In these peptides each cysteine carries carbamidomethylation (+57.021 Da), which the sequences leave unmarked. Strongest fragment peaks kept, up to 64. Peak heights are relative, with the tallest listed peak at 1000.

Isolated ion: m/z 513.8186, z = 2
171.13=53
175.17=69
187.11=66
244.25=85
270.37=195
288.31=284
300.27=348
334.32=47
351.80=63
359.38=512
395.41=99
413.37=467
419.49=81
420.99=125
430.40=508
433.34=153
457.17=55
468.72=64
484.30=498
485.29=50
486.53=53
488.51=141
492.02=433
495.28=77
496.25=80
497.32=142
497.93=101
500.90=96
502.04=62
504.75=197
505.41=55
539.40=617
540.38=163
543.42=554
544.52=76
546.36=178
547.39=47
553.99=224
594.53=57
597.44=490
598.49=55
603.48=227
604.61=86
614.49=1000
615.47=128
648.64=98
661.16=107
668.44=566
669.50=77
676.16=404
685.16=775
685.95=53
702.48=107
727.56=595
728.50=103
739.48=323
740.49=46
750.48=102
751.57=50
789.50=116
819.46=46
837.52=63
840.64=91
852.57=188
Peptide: DALLALAALR
Match probability: 99%
Formula: C46H83N13O13 | Calculated mass: 1025.6233 Da | Error: -0.7 ppm | Intensity explained: 57% | Cleavages seen: 8 of 9 | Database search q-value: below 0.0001 | Precursor neutral mass: 1025.623 Da | Stretches of unproven order: D1-A2
Fragment matches:
171.13=53 (?)
175.17=69 (y1)
187.11=66 (b2)
244.25=85 (?)
270.37=195 (?)
288.31=284 (y2)
300.27=348 (b3)
334.32=47 (?)
351.80=63 (?)
359.38=512 (y3)
395.41=99 (?)
413.37=467 (b4)
419.49=81 (?)
420.99=125 (y8++)
430.40=508 (y4)
433.34=153 (?)
457.17=55 (?)
468.72=64 (?)
484.30=498 (b5)
485.29=50 (b5 13C)
486.53=53 (?)
488.51=141 (?)
492.02=433 (?)
495.28=77 (?)
496.25=80 (?)
497.32=142 (?)
497.93=101 (?)
500.90=96 (?)
502.04=62 (?)
504.75=197 (precursor-H2O++)
505.41=55 (?)
539.40=617 (?)
540.38=163 (?)
543.42=554 (y5)
544.52=76 (y5 13C)
546.36=178 (?)
547.39=47 (?)
553.99=224 (?)
594.53=57 (?)
597.44=490 (b6)
598.49=55 (b6 13C)
603.48=227 (?)
604.61=86 (?)
614.49=1000 (y6)
615.47=128 (y6 13C)
648.64=98 (?)
661.16=107 (?)
668.44=566 (b7)
669.50=77 (b7 13C)
676.16=404 (?)
685.16=775 (?)
685.95=53 (?)
702.48=107 (?)
727.56=595 (y7)
728.50=103 (y7 13C)
739.48=323 (b8)
740.49=46 (b8 13C)
750.48=102 (?)
751.57=50 (?)
789.50=116 (?)
819.46=46 (?)
837.52=63 (?)
840.64=91 (y8)
852.57=188 (b9)

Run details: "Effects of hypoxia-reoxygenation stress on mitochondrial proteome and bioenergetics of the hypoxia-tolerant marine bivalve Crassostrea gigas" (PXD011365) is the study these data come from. In terms of species, the sample is from Magallana gigas. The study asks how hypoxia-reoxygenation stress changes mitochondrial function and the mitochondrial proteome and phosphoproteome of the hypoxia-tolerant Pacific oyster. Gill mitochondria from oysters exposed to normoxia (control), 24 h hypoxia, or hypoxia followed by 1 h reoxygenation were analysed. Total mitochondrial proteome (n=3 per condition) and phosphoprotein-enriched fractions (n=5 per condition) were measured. Sample conditions: material: gill mitochondria; extract: phosphoprotein-enriched mitochondrial proteins. Protease: trypsin. Low-resolution MS/MS; allow 0.5 m/z on fragment masses.